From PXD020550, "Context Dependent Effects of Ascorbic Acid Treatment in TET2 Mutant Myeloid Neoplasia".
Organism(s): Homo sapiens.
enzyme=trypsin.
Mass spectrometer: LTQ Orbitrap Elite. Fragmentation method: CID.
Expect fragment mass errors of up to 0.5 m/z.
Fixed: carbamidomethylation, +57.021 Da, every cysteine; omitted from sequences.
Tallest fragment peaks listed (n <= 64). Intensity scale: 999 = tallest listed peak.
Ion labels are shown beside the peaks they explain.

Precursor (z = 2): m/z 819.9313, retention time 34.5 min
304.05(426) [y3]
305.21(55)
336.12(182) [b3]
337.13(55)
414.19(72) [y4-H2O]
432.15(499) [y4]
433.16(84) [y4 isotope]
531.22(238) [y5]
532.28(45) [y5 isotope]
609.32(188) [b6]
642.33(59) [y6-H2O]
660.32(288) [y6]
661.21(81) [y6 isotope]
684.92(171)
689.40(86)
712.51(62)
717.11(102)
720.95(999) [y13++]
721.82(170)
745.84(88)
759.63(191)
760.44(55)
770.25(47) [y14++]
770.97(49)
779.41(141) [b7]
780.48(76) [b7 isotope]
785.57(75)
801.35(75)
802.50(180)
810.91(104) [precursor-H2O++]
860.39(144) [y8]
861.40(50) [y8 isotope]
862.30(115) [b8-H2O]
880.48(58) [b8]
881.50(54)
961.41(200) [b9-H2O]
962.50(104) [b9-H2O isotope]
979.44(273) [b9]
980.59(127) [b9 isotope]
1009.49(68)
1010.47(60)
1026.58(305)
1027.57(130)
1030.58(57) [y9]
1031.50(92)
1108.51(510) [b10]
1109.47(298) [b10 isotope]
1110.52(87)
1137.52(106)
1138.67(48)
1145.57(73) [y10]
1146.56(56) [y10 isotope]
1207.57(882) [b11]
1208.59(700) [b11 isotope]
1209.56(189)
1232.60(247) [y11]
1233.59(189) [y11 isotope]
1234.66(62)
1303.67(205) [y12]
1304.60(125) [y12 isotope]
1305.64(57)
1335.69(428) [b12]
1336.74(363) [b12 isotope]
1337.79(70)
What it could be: {"VVHASDK[+42.0106]TVEVKPGM": 0.99}
Elemental formula: C71H119N19O23S | Theoretical neutral mass: 1637.8447 Da | Precursor mass error: +2.0 ppm | Explained intensity: 76% | Protein match: Histone acetyltransferase p300 (EP300, Q09472) | Cleavage: one end was not made by the enzyme | Residues the ladder does not order: P13-M15